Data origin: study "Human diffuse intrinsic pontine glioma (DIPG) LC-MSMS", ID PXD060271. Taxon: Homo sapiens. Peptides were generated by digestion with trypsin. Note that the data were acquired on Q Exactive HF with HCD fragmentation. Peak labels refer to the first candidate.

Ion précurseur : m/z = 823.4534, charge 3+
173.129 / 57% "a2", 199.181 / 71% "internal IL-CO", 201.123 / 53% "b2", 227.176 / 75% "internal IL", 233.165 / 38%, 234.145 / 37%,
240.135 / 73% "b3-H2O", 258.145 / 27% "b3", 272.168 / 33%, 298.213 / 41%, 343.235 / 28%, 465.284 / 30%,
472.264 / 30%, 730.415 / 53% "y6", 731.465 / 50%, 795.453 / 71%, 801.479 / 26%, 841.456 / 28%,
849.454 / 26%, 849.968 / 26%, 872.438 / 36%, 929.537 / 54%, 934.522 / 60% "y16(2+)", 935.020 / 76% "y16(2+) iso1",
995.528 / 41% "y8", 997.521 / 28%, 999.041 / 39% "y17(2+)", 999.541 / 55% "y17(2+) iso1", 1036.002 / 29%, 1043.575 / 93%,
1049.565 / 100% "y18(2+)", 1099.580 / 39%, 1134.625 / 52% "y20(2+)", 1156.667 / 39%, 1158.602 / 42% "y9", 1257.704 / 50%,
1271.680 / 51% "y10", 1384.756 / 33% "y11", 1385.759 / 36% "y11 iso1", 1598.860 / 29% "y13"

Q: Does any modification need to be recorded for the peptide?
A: Negative.

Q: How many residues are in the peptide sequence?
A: A total of 22 residues.

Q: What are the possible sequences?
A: VTGLTEGLVDVILYHQPDDKKK (firm, 99%)

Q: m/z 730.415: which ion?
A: The peak at m/z 730.415 comes from y6, that is, the last 6 residues (PDDKKK), charge 1+.

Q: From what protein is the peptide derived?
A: Isoform 2 of Heterogeneous nuclear ribonucleoprotein R (HNRNPR, O43390-2), residues 269 to 290.

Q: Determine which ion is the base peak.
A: m/z 1049.565 represents y18(2+), namely the last 18 residues (TEGLVDVILYHQPDDKKK), charge 2+.